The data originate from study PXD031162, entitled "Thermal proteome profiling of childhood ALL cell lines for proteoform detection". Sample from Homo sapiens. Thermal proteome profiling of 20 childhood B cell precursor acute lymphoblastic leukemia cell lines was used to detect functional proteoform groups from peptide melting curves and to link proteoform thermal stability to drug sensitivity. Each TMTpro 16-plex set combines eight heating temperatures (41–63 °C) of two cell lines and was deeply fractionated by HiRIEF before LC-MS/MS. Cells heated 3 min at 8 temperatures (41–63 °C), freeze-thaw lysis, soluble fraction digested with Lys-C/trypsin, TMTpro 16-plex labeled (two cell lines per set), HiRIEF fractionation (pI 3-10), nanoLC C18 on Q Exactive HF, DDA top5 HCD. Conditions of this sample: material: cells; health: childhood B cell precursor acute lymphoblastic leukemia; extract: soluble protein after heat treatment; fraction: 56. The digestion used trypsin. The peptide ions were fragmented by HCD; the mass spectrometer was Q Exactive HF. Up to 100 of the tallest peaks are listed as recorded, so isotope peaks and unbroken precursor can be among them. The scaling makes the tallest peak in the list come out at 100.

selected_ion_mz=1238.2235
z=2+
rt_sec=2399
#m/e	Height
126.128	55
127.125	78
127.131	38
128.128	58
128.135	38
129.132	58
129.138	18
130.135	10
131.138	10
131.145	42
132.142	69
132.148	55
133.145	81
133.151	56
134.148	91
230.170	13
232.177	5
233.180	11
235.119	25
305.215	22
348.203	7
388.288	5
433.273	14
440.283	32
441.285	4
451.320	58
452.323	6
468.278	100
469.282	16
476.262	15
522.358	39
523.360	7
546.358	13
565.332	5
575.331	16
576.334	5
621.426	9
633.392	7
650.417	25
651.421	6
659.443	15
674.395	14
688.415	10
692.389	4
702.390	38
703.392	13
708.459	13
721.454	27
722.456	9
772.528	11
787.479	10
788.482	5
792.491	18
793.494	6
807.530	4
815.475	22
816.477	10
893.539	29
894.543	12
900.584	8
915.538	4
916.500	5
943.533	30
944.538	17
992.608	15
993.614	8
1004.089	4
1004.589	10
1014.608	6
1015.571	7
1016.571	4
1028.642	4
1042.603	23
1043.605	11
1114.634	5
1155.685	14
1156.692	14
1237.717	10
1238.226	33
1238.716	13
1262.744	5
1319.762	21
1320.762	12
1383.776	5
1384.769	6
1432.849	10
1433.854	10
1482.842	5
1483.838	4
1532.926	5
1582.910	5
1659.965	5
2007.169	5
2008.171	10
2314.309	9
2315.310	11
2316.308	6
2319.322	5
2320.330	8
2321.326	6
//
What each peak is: 126.128 -> reporter ion | 127.125 -> reporter ion | 127.131 -> reporter ion | 128.128 -> reporter ion | 128.135 -> reporter ion | 129.132 -> reporter ion | 129.138 -> reporter ion | 130.135 -> reporter ion | 131.138 -> reporter ion | 131.145 -> reporter ion | 132.142 -> reporter ion | 132.148 -> reporter ion | 133.145 -> reporter ion | 133.151 -> reporter ion | 134.148 -> reporter ion | 305.215 -> tag ion | 433.273 -> b1 | 451.320 -> y1 | 452.323 -> y1 13C | 546.358 -> b2 | 621.426 -> y3 | 659.443 -> b3 | 708.459 -> y4 | 772.528 -> b4 | 807.530 -> y5 | 900.584 -> b5 | 1028.642 -> b6 | 1238.226 -> p++ | 1319.762 -> y9 | 1320.762 -> y9 13C
Matches:
1. [+304.2071]-QLLLQQQQQQQVSGLK[+304.2071], probability 90%
Chemical formula: C96[13C]14H189N27[15N]4O32; Explained intensity: 53%; Bonds covered: 11 of 15; From protein: Forkhead box protein P1 (FOXP1, Q9H334); Position in protein: 67-82; Protein's organism: Homo sapiens; Precursor neutral mass: 2474.432 Da; Residues whose order the peaks leave open: G14-L15